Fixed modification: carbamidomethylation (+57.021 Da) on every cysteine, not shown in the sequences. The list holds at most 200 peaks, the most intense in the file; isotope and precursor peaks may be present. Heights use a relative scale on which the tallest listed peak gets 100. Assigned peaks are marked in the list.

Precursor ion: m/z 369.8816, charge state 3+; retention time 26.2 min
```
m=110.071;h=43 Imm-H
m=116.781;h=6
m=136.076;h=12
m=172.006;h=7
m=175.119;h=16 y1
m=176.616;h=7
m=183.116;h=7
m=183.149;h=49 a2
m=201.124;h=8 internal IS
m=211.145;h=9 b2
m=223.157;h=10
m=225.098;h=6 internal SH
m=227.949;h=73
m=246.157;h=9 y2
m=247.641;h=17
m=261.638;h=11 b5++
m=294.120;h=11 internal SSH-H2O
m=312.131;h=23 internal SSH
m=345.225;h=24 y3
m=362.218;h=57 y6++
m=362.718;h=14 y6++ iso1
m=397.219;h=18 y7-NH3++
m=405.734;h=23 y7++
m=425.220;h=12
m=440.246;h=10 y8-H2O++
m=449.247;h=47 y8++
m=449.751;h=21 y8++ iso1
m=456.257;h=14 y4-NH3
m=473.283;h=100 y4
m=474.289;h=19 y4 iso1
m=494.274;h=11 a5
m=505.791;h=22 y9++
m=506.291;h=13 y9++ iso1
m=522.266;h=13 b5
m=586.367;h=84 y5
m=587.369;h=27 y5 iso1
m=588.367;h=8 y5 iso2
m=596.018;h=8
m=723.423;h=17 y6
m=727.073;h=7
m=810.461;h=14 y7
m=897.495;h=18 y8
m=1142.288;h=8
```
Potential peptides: {"PISSHIQVAR": "high"}
Mods: none; Calculated mass: 1106.6196 Da; Cleavages seen: 9 of 9; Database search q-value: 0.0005; Measured neutral mass: 1106.623 Da

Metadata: The study's record names Mus musculus and Heterocephalus glaber. Sample conditions: extract: in-gel tryptic digest. Protease: trypsin. Acquired on Orbitrap Exploris 480 with HCD.